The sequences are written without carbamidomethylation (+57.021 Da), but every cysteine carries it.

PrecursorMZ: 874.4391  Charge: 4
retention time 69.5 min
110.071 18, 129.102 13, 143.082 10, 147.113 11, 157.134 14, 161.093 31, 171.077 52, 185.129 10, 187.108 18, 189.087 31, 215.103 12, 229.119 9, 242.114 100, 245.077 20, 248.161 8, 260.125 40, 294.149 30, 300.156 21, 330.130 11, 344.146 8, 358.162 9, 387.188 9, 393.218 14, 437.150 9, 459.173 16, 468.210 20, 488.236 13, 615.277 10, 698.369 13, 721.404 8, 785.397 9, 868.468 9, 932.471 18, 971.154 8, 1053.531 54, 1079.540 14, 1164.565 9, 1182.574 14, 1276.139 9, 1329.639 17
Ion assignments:
147.113 → y1 +K
294.149 → y2 +M(+15.99)
393.218 → y3 +V
698.369 → y6 +PAH
785.397 → y7 +S
932.471 → y8 +F
1079.540 → y9 +F
1276.139 → y23^2
189.087 → b2 +TS
260.125 → b3 +A
488.236 → b5 +LD
129.102 → y1-18
721.404 → y7-64
868.468 → y8-64
171.077 → b2-18
242.114 → b3-18
161.093 → a2
157.134 → internal-AL-28
185.129 → internal-AL
187.108 → internal-DV-28
215.103 → internal-DV
229.119 → internal-LD
245.077 → internal-DE
300.156 → internal-ALD
330.130 → internal-DVD
344.146 → internal-VDE
358.162 → internal-DEI
387.188 → internal-SALD
459.173 → internal-DVDE
110.071 → imm H
Proposed peptide: TSALDVDEIASSTDRPHLVIGTHFFSPAHVM(+15.99)K [strong, 90%]
Formula: C154H240N42O49S
Error: -0.8 ppm
Intensity explained: 79%
Bonds covered: 11 of 31
Source protein: Peroxisomal bifunctional enzyme (EHHADH, Q08426)
Organism: Homo sapiens
Measured neutral mass: 3493.727 Da
Order not fixed by the main ion series: T1-S2, L4-D5, V6-I9, A10-H23, P27-H29

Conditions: Sample origin: Homo sapiens. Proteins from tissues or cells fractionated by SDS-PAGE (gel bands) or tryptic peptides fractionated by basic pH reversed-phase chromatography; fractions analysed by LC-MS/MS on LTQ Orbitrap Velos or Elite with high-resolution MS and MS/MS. Conditions of this sample: clinical group: histologically normal; time: adult; material: liver; extract: SDS-PAGE gel protein fractionation; method: gel fractionation, LTQ Orbitrap Elite; fraction: 07. MS/MS fragmentation: HCD.